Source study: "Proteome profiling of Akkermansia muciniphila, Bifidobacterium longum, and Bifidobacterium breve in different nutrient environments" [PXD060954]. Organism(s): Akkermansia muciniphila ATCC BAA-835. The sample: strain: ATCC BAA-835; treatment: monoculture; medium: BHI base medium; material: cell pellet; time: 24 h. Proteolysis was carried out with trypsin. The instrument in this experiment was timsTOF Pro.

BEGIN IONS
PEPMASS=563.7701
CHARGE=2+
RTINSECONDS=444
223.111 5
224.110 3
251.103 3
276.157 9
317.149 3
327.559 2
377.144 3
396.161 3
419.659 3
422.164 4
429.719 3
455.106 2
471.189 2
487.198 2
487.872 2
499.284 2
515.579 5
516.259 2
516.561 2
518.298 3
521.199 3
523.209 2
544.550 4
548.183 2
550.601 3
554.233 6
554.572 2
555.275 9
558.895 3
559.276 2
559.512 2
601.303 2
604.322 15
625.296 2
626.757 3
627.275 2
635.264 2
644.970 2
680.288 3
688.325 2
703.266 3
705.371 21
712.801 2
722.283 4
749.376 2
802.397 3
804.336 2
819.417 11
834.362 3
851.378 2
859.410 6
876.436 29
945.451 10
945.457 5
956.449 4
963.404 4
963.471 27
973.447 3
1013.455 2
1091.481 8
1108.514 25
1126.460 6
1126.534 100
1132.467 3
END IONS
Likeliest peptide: YSGNTSQIEK
Match confidence: 0.99
Mods: none | Chemical formula: C47H75N13O19 | Calculated mass: 1125.5302 Da | Precursor mass error: -4.1 ppm | Explained intensity: 60% | Backbone bonds with an ion: 6 of 9 | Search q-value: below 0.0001 | Precursor neutral mass: 1125.526 Da | Order not shown by the fragments: S6-I8, E9-K10
Fragment ions: 276.157: y2; 604.322: y5; 705.371: y6; 819.417: y7; 876.436: y8; 963.471: y9; 251.103: b2; 422.164: b4; 523.209: b5; 851.378: b8; 499.284: y4-H2O; 802.397: y7-NH3; 859.410: y8-NH3; 429.719: y8-H2O²⁺; 945.457: y9-H2O; 834.362: b8-NH3; 963.404: b9-NH3; 223.111: a2; 1126.534: p